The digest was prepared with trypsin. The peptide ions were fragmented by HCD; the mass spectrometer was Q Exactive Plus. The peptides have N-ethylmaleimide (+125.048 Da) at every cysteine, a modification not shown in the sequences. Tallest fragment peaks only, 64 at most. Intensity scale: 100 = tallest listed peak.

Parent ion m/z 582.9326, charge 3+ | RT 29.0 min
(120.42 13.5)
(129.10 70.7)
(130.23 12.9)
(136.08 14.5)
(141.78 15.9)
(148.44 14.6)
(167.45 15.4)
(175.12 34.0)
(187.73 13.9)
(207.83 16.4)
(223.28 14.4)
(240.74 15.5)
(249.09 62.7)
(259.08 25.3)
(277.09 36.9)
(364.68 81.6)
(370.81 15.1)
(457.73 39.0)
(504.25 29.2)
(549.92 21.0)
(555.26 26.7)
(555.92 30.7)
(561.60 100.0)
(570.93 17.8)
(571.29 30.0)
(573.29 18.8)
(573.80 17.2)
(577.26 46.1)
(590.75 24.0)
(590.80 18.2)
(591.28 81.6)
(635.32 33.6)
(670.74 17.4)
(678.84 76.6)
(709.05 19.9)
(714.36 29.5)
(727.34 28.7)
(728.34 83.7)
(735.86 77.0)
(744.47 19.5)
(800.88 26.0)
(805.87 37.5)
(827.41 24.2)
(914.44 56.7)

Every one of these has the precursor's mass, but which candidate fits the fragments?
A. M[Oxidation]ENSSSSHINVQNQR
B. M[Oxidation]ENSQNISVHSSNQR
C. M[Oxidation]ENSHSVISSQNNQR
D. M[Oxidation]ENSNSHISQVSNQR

B (M[Oxidation]ENSQNISVHSSNQR).

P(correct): 0.99
Identified fragments: y(1) at 175.12, a(2) at 249.09, b(2)-H2O at 259.08, b(2) at 277.09, y(6)++ at 364.68, y(8)++ at 457.73, y(4) at 504.25, prec-CH4SO+++ at 561.60, y(10)++ at 571.29, prec-NH3+++ at 577.26, y(5) at 591.28, y(11)++ at 635.32, y(12)++ at 678.84, y(13)-NH3++ at 727.34, y(6) at 728.34, y(13)++ at 735.86, y(7) at 827.41, y(8) at 914.44